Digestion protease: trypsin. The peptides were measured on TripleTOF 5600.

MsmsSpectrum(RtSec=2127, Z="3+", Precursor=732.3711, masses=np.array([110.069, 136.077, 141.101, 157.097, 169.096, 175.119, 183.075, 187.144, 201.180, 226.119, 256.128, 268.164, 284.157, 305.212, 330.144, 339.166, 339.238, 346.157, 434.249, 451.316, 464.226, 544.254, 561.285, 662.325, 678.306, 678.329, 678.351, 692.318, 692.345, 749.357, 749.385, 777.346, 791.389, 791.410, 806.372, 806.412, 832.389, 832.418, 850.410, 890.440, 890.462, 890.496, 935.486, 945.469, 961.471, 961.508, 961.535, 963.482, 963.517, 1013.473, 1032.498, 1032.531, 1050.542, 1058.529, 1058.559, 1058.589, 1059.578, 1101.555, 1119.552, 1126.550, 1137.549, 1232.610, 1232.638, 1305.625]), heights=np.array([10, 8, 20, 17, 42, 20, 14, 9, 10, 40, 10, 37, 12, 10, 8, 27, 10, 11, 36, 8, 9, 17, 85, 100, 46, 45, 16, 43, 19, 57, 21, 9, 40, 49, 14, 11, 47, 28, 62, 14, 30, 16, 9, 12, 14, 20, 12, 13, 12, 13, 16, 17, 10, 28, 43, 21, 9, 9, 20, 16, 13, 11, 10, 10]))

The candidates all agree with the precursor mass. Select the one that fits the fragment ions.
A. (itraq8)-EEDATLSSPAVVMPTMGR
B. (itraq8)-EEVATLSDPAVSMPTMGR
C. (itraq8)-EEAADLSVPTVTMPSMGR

A
b and y ions with a match: 17 for A, 5 for B and 3 for C.

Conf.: high, 99%
Fragment annotation: 141.101: int(PA-CO), 169.096: int(PA), 175.119: y(1), 256.128: int(SPA), 268.164: int(PAV), 305.212: intact tag, 346.157: y(3)-NH3, 434.249: b(1), 464.226: y(4), 544.254: y(5)-NH3, 561.285: y(5), 678.329: b(3), 692.318: y(6), 749.357: b(4), 791.389: y(7), 832.389: b(5)-H2O, 850.410: b(5), 890.462: y(8), 945.469: b(6)-H2O, 961.508: y(9), 963.482: b(6), 1032.531: b(7)-H2O, 1050.542: b(7), 1058.559: y(10), 1119.552: b(8)-H2O, 1137.549: b(8), 1232.610: y(12), 1305.625: b(10)